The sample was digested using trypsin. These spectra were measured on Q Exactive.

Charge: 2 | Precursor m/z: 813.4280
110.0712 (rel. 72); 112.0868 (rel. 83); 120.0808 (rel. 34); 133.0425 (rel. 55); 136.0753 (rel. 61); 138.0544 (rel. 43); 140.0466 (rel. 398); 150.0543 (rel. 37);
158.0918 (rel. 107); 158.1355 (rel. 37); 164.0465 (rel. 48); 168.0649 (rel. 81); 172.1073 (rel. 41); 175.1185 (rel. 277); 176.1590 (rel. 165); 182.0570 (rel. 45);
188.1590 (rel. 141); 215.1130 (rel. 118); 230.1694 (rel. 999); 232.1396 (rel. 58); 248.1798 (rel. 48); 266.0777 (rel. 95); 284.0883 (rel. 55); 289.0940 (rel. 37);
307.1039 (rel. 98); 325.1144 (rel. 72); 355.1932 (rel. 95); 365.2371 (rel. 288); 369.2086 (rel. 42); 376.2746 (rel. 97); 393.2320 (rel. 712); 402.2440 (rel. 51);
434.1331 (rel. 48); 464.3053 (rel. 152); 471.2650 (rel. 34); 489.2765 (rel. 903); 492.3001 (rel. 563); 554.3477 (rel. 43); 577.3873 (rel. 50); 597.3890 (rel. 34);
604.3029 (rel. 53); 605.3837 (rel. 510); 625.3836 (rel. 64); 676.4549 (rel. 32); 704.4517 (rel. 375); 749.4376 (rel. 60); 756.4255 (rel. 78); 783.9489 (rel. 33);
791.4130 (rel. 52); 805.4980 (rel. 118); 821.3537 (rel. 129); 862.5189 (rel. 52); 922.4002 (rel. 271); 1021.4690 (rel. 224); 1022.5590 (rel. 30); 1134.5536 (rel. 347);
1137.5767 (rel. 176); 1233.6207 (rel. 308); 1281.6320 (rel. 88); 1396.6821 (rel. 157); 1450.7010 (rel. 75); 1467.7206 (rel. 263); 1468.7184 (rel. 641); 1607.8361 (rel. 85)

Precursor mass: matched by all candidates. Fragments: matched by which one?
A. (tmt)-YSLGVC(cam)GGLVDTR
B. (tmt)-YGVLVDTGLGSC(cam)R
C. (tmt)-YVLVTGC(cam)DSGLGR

Choice C ((tmt)-YVLVTGC(cam)DSGLGR). Tally of matched b and y ions: 4 for A, 3 for B and 19 for C.

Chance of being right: 0.99
Ion assignments:
112.0868 imm(R-NH3)
133.0425 imm(C(cam))
136.0753 imm(Y)
158.0918 y1-NH3
175.1185 y1
215.1130 y2-NH3
230.1694 whole tag
232.1396 y2
365.2371 a1
393.2320 b1
402.2440 y4
434.1331 internal TGC(cam)D
464.3053 a2
471.2650 y5-H2O
489.2765 y5
492.3001 b2
577.3873 a3
604.3029 y6
605.3837 b3
676.4549 a4
704.4517 b4
805.4980 b5
821.3537 y8
862.5189 b6
922.4002 y9
1021.4690 y10
1022.5590 b7
1134.5536 y11
1137.5767 b8
1233.6207 y12
1281.6320 b10